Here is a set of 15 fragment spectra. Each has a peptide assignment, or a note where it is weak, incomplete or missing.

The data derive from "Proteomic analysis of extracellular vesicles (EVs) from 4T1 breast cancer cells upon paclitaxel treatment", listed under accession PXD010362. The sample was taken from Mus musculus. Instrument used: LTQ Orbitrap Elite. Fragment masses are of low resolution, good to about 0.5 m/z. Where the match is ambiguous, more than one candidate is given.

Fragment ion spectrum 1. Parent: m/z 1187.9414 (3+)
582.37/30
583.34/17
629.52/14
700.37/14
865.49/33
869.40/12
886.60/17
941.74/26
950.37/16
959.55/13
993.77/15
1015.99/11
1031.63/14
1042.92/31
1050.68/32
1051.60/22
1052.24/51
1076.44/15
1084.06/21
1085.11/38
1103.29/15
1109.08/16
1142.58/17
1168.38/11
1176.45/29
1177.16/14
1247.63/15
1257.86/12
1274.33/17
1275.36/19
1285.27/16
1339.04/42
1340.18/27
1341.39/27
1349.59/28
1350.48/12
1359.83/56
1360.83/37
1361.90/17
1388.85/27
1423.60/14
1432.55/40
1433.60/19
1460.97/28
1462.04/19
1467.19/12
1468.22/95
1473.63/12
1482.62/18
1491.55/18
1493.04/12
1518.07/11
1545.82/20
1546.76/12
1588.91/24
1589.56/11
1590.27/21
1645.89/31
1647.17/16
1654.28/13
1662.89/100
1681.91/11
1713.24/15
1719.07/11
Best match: none found
Precursor neutral mass: 3560.802 Da

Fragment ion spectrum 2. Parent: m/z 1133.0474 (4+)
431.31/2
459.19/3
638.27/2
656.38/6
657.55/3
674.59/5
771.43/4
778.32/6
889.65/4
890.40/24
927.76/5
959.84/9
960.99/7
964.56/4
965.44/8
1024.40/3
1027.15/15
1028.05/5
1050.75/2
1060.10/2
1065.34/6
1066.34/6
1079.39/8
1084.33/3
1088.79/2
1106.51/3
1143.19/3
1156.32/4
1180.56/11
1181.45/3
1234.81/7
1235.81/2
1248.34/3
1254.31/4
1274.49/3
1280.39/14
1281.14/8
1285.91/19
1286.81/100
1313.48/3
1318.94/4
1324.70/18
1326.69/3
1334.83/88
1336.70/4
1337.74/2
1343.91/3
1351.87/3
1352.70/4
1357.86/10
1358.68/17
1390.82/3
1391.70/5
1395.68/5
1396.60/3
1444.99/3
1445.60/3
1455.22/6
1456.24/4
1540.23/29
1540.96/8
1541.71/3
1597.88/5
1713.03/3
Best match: no confident match
Precursor neutral mass: 4528.160 Da

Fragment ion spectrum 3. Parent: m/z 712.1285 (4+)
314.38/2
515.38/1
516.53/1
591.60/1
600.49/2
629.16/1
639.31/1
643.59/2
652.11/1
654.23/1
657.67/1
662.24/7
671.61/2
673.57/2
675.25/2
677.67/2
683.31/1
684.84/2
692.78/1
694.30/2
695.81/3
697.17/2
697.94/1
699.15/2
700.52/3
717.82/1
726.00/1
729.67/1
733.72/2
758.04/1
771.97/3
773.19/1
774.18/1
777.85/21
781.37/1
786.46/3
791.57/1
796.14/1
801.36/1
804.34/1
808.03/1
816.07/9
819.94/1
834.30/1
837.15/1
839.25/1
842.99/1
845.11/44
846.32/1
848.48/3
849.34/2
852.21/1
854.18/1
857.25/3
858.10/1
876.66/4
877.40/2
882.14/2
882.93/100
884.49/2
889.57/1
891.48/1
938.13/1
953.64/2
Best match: no peptide assigned
Precursor neutral mass: 2844.485 Da

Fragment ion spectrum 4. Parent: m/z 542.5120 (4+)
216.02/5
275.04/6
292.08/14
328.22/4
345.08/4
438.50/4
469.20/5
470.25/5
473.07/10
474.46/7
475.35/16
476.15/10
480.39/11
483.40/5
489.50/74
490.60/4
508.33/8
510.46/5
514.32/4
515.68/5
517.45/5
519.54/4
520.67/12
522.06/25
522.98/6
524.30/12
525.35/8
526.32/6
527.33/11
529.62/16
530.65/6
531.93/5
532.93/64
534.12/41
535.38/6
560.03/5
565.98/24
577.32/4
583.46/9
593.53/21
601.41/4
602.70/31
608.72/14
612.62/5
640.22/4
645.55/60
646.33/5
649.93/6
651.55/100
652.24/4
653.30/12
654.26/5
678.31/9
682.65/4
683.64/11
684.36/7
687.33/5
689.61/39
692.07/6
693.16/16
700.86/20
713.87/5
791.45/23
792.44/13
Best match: unidentified
Precursor neutral mass: 2166.019 Da

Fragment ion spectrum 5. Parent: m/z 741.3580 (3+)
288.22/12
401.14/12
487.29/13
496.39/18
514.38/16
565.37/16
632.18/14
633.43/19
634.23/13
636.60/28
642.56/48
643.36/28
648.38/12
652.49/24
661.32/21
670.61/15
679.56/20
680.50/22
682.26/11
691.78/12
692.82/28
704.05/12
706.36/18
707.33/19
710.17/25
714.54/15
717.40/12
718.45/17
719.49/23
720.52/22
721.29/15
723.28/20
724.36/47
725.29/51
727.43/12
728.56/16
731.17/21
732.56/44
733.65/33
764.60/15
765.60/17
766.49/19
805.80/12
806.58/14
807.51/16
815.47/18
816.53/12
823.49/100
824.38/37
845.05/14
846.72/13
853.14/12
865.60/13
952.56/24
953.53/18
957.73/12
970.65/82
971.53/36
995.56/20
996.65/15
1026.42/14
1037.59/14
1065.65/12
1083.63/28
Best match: no reliable match
Precursor neutral mass: 2221.052 Da

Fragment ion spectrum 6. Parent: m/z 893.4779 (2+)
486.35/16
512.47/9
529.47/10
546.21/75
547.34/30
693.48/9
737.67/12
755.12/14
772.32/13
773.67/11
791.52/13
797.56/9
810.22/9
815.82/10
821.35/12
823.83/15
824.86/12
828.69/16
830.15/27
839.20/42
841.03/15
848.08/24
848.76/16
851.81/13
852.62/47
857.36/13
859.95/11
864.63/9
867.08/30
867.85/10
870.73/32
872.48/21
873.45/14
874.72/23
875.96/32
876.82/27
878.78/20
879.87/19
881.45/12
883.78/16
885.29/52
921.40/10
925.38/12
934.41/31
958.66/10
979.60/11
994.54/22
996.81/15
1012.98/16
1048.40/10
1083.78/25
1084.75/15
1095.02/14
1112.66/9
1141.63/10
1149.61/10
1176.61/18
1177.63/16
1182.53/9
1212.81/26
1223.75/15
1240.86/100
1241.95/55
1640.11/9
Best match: unidentified
Precursor neutral mass: 1784.941 Da

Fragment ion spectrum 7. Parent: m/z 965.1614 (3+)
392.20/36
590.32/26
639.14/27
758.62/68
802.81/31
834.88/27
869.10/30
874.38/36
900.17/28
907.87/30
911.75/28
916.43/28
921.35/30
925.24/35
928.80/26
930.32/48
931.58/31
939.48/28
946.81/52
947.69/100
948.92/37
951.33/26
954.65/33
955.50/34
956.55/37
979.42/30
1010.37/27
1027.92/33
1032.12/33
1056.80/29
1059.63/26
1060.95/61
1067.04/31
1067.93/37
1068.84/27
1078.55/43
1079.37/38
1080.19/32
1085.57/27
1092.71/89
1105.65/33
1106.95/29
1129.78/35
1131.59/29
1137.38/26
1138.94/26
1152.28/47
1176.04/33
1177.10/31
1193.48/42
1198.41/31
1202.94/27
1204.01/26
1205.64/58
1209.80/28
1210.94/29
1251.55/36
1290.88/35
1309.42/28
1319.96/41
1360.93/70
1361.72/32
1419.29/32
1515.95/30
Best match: no confident match
Precursor neutral mass: 2892.462 Da

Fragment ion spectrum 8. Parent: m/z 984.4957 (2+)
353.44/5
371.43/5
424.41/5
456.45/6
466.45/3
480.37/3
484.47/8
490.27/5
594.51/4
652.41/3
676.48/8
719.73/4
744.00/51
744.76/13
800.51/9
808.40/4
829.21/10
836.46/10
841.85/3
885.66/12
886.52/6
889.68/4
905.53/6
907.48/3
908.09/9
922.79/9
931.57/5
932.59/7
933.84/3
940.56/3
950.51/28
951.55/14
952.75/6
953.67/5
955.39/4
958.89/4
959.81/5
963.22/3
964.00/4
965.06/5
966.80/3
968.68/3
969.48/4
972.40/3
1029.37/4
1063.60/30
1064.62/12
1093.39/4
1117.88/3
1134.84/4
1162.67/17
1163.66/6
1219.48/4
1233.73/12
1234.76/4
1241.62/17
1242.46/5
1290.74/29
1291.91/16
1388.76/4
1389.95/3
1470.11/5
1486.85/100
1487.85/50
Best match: no peptide assigned
Precursor neutral mass: 1966.977 Da

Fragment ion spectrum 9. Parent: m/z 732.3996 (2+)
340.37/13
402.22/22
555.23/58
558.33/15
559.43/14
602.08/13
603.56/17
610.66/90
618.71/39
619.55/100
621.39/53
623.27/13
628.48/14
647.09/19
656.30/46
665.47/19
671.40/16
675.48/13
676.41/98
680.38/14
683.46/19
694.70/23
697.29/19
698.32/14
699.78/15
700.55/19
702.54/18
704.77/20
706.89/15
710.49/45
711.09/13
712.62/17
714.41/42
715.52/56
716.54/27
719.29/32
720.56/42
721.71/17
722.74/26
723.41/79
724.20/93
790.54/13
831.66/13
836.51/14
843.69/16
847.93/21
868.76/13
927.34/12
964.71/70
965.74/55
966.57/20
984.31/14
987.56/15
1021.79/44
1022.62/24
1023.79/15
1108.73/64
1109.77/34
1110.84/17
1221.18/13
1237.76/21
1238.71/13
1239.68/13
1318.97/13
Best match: no reliable match
Precursor neutral mass: 1462.785 Da

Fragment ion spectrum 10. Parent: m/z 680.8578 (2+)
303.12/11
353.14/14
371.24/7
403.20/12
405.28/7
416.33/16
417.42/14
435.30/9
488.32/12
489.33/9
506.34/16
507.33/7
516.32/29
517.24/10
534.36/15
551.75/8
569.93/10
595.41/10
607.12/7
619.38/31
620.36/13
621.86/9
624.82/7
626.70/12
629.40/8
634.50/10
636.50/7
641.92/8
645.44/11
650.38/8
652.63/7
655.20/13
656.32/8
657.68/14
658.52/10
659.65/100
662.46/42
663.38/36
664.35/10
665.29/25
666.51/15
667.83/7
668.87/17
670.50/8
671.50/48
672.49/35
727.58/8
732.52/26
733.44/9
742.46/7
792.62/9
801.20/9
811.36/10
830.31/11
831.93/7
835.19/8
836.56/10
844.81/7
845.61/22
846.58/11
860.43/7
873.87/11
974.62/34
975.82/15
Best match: unidentified
Precursor neutral mass: 1359.701 Da

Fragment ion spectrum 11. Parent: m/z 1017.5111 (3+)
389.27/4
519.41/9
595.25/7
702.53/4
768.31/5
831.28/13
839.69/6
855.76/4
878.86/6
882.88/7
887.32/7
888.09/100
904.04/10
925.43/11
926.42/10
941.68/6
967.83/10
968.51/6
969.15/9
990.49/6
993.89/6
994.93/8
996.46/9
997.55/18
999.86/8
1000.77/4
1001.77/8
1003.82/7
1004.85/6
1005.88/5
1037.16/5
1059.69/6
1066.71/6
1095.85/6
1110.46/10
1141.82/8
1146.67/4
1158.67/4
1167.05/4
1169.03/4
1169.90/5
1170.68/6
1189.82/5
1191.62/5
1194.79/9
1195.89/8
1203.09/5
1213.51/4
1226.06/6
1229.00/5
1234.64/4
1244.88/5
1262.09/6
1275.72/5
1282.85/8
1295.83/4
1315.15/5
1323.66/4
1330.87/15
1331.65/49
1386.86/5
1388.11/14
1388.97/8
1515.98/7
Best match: unidentified
Precursor neutral mass: 3049.511 Da

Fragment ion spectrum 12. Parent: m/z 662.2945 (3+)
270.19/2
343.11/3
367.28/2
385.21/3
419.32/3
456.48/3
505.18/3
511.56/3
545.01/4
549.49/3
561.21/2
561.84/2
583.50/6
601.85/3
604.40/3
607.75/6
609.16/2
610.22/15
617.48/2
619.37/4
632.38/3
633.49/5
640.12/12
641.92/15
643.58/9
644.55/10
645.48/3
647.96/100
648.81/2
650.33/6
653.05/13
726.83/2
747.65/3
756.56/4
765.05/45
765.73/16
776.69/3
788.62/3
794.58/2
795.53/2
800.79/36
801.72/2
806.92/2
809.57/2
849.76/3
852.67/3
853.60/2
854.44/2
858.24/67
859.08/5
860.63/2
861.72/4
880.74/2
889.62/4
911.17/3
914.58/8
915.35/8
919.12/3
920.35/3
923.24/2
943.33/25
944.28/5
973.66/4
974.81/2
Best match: unidentified
Precursor neutral mass: 1983.862 Da

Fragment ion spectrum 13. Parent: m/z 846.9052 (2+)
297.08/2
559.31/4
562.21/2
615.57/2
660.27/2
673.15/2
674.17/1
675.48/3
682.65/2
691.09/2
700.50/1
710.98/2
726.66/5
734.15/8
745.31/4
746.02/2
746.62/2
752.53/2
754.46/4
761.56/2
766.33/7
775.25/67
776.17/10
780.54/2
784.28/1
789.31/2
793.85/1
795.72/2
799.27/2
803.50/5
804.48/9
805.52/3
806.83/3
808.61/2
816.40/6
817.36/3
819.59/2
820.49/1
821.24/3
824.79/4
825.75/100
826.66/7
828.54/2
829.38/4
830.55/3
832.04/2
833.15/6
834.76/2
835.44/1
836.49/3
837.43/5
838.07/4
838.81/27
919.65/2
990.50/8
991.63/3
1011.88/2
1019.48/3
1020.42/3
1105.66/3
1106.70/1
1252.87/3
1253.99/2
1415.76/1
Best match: unidentified
Precursor neutral mass: 1691.796 Da

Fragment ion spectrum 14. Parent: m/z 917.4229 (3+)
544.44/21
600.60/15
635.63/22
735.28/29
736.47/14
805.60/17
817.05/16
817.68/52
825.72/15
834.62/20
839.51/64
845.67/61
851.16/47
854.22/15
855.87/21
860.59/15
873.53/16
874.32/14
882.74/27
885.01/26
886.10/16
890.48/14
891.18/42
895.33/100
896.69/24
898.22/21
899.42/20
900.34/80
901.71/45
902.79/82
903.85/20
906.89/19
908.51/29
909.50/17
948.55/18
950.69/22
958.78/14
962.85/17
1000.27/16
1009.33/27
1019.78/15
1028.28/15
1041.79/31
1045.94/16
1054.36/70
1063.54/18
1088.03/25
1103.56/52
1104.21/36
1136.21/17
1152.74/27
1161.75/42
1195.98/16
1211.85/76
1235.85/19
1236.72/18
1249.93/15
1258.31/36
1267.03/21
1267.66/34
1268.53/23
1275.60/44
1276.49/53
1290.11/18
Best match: no confident match
Precursor neutral mass: 2749.247 Da

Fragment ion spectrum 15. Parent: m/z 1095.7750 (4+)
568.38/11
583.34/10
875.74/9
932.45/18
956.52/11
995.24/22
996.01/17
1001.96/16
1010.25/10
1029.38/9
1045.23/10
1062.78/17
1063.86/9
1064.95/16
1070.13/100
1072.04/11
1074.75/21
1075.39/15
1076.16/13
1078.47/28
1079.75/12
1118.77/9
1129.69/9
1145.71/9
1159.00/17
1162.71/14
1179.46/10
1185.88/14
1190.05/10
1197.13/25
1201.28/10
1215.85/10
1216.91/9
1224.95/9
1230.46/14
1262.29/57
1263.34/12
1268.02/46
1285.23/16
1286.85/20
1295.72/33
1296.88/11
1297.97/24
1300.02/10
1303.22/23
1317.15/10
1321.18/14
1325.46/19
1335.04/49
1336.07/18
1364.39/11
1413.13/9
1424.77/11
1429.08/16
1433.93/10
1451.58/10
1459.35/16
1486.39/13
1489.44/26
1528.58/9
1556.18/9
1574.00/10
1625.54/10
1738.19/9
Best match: none found
Precursor neutral mass: 4379.071 Da